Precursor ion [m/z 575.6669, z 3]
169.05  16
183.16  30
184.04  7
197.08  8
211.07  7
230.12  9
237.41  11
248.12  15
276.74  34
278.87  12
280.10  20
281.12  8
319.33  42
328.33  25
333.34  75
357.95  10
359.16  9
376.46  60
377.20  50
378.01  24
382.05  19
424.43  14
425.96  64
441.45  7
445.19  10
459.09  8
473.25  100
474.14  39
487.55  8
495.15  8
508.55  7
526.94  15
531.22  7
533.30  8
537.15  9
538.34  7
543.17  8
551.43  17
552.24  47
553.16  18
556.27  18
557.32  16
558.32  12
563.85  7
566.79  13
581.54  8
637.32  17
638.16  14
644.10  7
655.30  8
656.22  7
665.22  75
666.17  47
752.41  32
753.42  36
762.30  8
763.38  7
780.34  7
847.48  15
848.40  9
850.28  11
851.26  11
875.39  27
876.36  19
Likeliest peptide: [+229.1629]-QHGIPIPVT[+79.9663]PK[+229.1629] (0.99)
Calculated monoisotopic mass: 1723.9792 Da; Precursor mass error: -0.2 ppm; Precursor neutral mass: 1723.979 Da; Stretches of unproven order: Q1-H2, V8-T9
Peak identities: 376.46 is y1, 473.25 is y2, 753.42 is y4, 850.28 is y5, 425.96 is y5++, 495.15 is b2, 248.12 is b2++, 552.24 is b3, 276.74 is b3++, 665.22 is b4, 333.34 is b4++, 762.30 is b5, 382.05 is b5++, 875.39 is b6, 556.27 is y3-H3PO4, 278.87 is y3-H3PO4++, 655.30 is y4-H3PO4, 566.79 is y9-H3PO4++, 377.20 is y4++ or y5-H3PO4++, 637.32 is y3-NH3 or a4, 474.14 is y2 isotope, 553.16 is b3 isotope, 876.36 is b6 isotope

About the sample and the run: The sample originates from Homo sapiens. Lysates reduced, alkylated, methanol/chloroform precipitated, LysC/trypsin digested, TMT10plex labelled, pooled; Fe-NTA phosphopeptide enrichment; nanoLC C18 Orbitrap, SPS-MS3 (HCD) and a second HCD-MS2 ion-trap analysis. Sample details: material: liver biopsy; clinical group: chronic hepatitis C virus infection; treatment: before and after direct-acting antiviral therapy mixed in TMT plex. For these measurements the instrument was Orbitrap Fusion. Fragment m/z values are accurate only to about 0.5.